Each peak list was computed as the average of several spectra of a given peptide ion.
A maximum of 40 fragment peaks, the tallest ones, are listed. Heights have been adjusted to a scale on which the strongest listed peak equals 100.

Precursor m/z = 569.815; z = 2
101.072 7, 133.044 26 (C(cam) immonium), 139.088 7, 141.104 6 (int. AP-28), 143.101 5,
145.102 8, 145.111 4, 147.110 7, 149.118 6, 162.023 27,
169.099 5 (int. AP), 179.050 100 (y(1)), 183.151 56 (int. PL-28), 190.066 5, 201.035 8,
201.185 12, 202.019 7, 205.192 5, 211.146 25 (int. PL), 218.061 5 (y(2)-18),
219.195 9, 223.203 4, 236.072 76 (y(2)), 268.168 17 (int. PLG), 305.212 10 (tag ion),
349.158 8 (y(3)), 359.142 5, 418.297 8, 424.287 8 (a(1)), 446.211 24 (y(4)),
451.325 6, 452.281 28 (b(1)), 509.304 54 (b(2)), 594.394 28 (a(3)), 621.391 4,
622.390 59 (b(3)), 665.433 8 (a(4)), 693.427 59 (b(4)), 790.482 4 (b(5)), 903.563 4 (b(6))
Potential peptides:
#1 (itraq8)-FGLAPLGC(cam): secure, 99%
PTMs: an iTRAQ 8-plex tag on the N-terminus and carbamidomethylation on C8
Formula: C45[13C]7H83N12[15N]O13S
Monoisotopic mass: 1137.6159 Da
Cleavages seen: 7 of 7

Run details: The sample derives from Escherichia coli. Fragmentation method: HCD.